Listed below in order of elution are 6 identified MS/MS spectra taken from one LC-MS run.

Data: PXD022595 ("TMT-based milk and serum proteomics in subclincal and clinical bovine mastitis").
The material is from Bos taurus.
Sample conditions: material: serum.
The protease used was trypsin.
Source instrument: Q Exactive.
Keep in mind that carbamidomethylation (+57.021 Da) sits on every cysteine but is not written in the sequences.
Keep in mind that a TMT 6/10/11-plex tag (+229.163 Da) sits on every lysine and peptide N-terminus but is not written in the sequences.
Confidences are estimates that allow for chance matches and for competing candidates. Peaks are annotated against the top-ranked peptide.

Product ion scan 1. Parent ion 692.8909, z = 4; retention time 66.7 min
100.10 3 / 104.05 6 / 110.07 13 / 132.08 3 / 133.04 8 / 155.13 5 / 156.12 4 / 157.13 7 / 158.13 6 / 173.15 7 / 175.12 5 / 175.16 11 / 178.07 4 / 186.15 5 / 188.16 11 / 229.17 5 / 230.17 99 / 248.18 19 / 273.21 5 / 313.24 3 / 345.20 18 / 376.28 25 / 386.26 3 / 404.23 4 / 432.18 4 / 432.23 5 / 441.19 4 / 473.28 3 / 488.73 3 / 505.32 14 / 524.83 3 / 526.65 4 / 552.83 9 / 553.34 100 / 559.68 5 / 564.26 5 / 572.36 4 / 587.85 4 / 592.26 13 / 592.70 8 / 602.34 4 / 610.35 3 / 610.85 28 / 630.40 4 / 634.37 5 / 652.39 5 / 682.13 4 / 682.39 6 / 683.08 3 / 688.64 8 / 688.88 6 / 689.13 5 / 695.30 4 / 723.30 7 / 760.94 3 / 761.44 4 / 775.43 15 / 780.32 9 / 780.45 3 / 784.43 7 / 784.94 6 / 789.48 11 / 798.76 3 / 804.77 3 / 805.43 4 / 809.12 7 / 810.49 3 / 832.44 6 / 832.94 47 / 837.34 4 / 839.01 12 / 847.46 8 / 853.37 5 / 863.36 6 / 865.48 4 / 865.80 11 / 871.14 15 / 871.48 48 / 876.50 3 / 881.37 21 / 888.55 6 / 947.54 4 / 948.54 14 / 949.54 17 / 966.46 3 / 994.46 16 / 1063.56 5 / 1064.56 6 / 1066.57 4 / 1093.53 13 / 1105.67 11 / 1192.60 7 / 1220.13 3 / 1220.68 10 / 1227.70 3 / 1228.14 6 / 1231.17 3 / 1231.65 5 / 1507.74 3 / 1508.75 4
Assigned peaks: 104.05 = M immonium; 133.04 = C(cam) immonium; 230.17 = intact tag; 345.20 = b1; 376.28 = y1; 404.23 = a2; 432.23 = b2; 505.32 = y2; 524.83 = y5^2+; 553.34 = y6^2+; 564.26 = a3; 592.26 = b3; 610.35 = y7^2+; 634.37 = y3; 688.64 = precursor-NH3^4+; 695.30 = a4; 723.30 = b4; 775.43 = b10^2+; 780.32 = b5; 832.44 = b11^2+; 863.36 = b6-H2O; 881.37 = b6; 966.46 = a7; 994.46 = b7; 1093.53 = b8; 1105.67 = y6; 1192.60 = b9
Putative peptide: DSCMGTLVVKNGGKEEK
ID confidence: 99%
Share of listed intensity explained: 45% | Bonds covered: 15 of 16 | Protein match: Complement C3 (C3, Q2UVX4) | Organism: Bos taurus | Order taken from the database: G13-K14

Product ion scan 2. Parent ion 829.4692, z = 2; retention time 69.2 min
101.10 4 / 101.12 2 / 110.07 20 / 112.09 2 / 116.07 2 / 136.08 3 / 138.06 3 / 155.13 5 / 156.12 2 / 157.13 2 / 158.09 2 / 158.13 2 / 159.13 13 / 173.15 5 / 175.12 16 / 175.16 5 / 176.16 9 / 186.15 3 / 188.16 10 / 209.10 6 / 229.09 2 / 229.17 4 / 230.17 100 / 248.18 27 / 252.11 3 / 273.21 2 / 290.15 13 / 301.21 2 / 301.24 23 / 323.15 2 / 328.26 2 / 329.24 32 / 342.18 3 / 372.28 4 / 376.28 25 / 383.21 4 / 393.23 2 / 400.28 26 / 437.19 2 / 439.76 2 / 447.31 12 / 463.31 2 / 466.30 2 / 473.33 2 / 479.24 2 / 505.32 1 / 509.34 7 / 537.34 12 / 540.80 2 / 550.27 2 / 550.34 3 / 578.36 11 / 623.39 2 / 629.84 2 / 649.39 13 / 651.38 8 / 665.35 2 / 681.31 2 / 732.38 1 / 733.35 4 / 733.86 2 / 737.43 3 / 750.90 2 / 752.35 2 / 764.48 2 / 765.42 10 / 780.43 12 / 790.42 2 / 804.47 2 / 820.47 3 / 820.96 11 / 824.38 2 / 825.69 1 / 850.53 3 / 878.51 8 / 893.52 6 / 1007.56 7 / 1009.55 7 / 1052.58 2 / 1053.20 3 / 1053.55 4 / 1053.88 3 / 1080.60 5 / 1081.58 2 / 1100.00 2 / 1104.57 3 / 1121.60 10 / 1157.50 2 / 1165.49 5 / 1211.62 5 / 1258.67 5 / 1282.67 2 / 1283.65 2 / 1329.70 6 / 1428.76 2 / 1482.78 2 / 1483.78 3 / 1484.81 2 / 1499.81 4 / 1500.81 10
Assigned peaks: 110.07 = H immonium; 209.10 = AH internal; 229.09 = NN internal; 230.17 = intact tag; 252.11 = HN internal; 301.24 = a1; 323.15 = AHN internal; 329.24 = b1; 342.18 = NNL internal; 372.28 = a2; 376.28 = y1; 383.21 = b5^2+; 400.28 = b2; 437.19 = AHNN internal; 439.76 = b6^2+; 447.31 = y2; 479.24 = HNNL internal; 509.34 = a3; 537.34 = b3; 540.80 = b8^2+; 578.36 = y3; 629.84 = y9^2+; 649.39 = y4; 651.38 = b4; 665.35 = y10^2+; 737.43 = a5; 765.42 = b5; 780.43 = y5; 820.47 = precursor-H2O^2+; 820.96 = precursor-NH3^2+; 878.51 = b6; 893.52 = y6; 1007.56 = y7; 1009.55 = b7; 1104.57 = y8-NH3; 1121.60 = y8; 1211.62 = b9; 1258.67 = y9; 1282.67 = b10; 1329.70 = y10
Putative peptide: VAHNNLMAMAK
ID confidence: 99%
Share of listed intensity explained: 65% | Bonds covered: 10 of 10 | Order taken from the database: none

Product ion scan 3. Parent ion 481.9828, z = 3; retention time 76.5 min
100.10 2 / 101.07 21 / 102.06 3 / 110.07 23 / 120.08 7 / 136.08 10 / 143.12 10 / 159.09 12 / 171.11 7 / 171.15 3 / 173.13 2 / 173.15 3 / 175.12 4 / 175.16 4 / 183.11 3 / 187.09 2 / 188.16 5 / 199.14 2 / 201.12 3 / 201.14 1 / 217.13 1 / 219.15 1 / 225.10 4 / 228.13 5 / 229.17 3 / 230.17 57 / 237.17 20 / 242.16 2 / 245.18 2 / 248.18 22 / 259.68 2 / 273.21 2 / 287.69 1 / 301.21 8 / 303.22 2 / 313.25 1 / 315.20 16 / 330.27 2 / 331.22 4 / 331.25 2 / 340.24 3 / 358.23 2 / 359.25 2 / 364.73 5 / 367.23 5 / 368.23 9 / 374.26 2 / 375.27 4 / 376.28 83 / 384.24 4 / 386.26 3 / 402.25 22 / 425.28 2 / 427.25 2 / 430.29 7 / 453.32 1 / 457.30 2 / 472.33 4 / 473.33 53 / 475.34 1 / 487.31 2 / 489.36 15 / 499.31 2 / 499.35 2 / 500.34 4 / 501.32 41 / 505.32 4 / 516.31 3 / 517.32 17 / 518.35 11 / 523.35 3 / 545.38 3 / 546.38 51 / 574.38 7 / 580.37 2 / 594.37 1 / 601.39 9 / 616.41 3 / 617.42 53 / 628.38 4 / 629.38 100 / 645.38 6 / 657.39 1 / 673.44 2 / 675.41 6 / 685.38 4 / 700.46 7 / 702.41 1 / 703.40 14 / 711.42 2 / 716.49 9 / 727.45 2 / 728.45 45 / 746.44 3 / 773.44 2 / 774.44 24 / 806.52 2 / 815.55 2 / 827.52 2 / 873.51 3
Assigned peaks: 101.07 = Q immonium; 143.12 = VA-CO internal; 171.11 = VA internal; 171.15 = VV-CO internal; 173.13 = TV-CO internal; 183.11 = TV-H2O internal; 199.14 = VV internal; 201.12 = TV internal; 228.13 = VQ internal; 230.17 = intact tag; 245.18 = y2^2+; 273.21 = a1; 301.21 = b1; 359.25 = y1-NH3; 374.26 = a2; 376.28 = y1; 384.24 = b2-H2O; 402.25 = b2; 473.33 = a3; 489.36 = y2; 501.32 = b3; 546.38 = y3; 601.39 = a4; 617.42 = y4; 629.38 = b4; 700.46 = a5; 711.42 = b5-NH3; 716.49 = y5; 728.45 = b5; 815.55 = y6; 827.52 = b6
Putative peptide: ATVQVVAGLK
ID confidence: 99%
Share of listed intensity explained: 64% | Bonds covered: 9 of 9 | Protein match: Kininogen-1 (KNG1, P01044) | Organism: Bos taurus | Order taken from the database: none
Apparently also in the isolation window: TVSWAVTPK/3 at m/z 482.96, with 430.29 = b2; 517.32 = b3; 574.38 = y3; 703.40 = b4; 774.44 = b5; 873.51 = b6

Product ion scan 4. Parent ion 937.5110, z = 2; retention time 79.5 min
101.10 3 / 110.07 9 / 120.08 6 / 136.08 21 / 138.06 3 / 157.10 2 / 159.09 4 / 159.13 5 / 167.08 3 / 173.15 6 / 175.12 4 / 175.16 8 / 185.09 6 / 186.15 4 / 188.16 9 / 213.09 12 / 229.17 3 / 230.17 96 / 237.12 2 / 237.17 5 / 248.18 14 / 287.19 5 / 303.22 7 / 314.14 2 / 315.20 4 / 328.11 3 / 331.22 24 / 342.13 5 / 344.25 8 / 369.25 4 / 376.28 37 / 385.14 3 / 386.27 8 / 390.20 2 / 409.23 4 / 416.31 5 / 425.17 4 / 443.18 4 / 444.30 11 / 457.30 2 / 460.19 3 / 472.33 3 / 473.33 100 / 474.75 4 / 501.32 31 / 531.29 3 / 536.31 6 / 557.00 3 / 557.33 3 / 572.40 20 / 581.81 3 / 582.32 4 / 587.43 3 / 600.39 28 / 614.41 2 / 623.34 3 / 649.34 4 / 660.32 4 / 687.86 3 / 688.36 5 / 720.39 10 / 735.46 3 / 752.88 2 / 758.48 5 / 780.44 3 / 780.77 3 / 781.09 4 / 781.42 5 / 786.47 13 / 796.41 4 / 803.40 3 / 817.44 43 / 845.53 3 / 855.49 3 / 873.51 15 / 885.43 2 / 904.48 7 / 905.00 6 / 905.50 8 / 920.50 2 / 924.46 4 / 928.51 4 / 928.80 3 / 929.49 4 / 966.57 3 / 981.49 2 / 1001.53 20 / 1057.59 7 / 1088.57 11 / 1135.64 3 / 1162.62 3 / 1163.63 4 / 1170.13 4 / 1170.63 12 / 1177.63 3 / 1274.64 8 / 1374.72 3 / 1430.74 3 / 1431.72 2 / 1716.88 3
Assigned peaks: 157.10 = GV internal; 159.09 = W immonium; 167.08 = SP-H2O internal; 185.09 = SP internal; 230.17 = intact tag; 303.22 = a1; 331.22 = b1; 376.28 = y1; 416.31 = a2; 444.30 = b2; 473.33 = a3; 501.32 = b3; 536.31 = y2; 572.40 = a4; 600.39 = b4; 623.34 = y3; 720.39 = y4; 758.48 = a5; 786.47 = b5; 817.44 = y5; 855.49 = b6-H2O; 873.51 = b6; 904.48 = y6; 928.51 = precursor-H2O^2+; 1001.53 = y7; 1057.59 = b8; 1088.57 = y8; 1274.64 = y9; 1430.74 = y11
Putative peptide: TIGVWSPSPPSCK
ID confidence: 90%
Share of listed intensity explained: 63% | Bonds covered: 12 of 12 | Protein match: C4b-binding protein alpha chain (C4BPA, Q28065) | Organism: Bos taurus | Order taken from the database: none

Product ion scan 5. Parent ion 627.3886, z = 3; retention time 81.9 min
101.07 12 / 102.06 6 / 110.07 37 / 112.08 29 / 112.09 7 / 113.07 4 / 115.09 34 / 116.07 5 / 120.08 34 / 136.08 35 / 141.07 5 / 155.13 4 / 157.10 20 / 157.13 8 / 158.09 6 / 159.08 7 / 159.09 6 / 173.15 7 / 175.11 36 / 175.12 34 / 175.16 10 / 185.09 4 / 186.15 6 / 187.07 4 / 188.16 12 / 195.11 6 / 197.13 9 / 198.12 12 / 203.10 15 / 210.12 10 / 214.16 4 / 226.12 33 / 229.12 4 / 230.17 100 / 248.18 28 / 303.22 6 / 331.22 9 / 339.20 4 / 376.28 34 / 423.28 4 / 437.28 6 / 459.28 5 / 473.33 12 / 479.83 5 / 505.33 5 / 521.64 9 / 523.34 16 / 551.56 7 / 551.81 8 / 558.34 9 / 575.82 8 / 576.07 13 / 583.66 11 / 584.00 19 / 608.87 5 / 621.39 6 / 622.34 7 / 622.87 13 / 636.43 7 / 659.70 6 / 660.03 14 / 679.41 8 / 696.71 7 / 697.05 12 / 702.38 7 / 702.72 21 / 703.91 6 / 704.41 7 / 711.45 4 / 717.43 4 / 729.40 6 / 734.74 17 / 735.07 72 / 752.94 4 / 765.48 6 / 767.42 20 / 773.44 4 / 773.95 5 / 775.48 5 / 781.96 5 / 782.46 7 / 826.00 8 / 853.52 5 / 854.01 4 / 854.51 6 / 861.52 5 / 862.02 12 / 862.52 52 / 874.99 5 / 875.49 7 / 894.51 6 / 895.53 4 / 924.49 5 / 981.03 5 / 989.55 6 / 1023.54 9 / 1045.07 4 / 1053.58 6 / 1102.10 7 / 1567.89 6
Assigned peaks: 101.07 = Q immonium; 102.06 = E immonium; 120.08 = F immonium; 230.17 = intact tag; 303.22 = a1; 331.22 = b1; 376.28 = y1; 437.28 = b4^2+; 459.28 = b2; 523.34 = y2; 558.34 = b6^2+; 621.39 = precursor-H2O^3+; 622.87 = b7^2+; 636.43 = y3; 679.41 = b8^2+; 711.45 = y8^2+; 752.94 = b9^2+; 765.48 = y4; 775.48 = y9^2+; 894.51 = y5
Putative peptide: TQGKIEELFK
ID confidence: 90%
Share of listed intensity explained: 24% | Bonds covered: 8 of 9 | Order taken from the database: G3-K4

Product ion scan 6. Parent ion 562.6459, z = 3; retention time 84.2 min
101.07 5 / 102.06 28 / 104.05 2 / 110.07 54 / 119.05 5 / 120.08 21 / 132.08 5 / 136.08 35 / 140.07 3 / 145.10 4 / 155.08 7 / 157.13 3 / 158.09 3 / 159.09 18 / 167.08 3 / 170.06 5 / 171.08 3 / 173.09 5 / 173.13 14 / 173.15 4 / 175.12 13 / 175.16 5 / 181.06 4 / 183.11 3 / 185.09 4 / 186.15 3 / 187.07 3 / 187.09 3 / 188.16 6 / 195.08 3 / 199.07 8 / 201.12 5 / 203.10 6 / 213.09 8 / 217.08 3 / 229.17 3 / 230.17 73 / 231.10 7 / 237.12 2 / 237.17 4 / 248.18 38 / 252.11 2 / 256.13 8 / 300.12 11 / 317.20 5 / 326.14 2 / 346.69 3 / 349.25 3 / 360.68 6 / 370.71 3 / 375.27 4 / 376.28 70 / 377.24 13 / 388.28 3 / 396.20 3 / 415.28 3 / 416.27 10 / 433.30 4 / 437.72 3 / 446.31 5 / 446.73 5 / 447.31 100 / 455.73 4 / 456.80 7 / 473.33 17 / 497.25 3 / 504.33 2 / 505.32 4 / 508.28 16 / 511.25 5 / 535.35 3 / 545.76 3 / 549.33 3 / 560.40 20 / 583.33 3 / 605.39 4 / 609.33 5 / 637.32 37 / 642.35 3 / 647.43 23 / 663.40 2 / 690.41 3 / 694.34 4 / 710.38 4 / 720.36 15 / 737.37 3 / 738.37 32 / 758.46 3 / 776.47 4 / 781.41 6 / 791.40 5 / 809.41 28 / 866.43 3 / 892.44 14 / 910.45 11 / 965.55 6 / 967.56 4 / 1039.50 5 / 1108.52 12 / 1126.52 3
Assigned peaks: 102.06 = E immonium; 104.05 = M immonium; 120.08 = F immonium; 145.10 = TA-CO internal; 155.08 = TA-H2O internal; 173.09 = TA internal; 173.13 = SL-CO internal; 183.11 = SL-H2O internal; 199.07 = ES-H2O internal; 201.12 = SL internal; 203.10 = ET-CO internal; 213.09 = ET-H2O internal; 217.08 = ES internal; 230.17 = intact tag; 231.10 = ET internal; 349.25 = a1; 376.28 = y1; 377.24 = b1; 447.31 = y2; 508.28 = b2; 560.40 = y3; 609.33 = a3; 637.32 = b3; 647.43 = y4; 710.38 = a4; 720.36 = b4-H2O; 738.37 = b4; 758.46 = y5-H2O; 776.47 = y5; 781.41 = a5; 791.40 = b5-H2O; 809.41 = b5; 892.44 = b6-H2O; 910.45 = b6; 1039.50 = b7; 1108.52 = b8-H2O; 1126.52 = b8
Putative peptide: FMETATESLAK
ID confidence: 99%
Share of listed intensity explained: 61% | Bonds covered: 10 of 10 | Protein match: Fetuin-B (FETUB, Q58D62) | Organism: Bos taurus | Order taken from the database: none